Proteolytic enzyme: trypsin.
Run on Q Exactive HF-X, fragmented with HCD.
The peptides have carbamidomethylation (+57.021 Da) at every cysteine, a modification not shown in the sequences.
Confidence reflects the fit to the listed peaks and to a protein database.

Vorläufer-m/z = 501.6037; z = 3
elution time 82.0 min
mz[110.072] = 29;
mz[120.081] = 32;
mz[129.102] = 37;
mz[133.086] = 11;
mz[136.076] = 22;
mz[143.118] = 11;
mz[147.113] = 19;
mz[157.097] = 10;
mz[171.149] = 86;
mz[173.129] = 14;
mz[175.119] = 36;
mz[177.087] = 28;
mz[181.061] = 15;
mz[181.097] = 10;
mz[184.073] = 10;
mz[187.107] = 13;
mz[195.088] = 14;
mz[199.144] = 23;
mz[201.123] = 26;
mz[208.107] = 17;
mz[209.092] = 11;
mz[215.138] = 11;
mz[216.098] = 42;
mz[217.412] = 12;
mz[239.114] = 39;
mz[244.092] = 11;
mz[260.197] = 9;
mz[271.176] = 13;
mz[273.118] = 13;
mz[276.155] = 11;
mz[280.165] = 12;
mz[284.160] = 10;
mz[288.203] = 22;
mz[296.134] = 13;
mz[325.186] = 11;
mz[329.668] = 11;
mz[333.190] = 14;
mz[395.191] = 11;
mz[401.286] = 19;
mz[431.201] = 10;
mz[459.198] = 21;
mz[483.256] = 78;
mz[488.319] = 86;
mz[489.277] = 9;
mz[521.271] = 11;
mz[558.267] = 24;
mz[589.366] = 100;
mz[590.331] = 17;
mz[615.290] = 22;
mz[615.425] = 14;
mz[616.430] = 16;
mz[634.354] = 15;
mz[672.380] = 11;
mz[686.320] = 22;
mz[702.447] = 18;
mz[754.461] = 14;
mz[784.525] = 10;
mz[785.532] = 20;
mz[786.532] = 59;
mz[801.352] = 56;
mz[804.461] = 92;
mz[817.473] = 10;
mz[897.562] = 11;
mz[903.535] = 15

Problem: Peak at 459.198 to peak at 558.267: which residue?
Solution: The separation is 99.069, consistent with valine (V) at residue mass 99.068.

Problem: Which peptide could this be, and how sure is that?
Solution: THGYVGADLTSLIR (high, 99%)

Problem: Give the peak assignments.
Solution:
175.12 → y1
288.20 → y2
401.29 → y3
488.32 → y4
589.37 → y5
702.45 → y6
817.47 → y7
239.11 → b2
296.13 → b3
459.20 → b4
558.27 → b5
615.29 → b6
686.32 → b7
801.35 → b8
271.18 → y2-NH3
431.20 → a4
244.09 → internal-GAD
110.07 → immonium H
136.08 → immonium Y

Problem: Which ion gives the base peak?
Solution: That peak, m/z 589.366, is y5: the last 5 residues (TSLIR), charge 1+.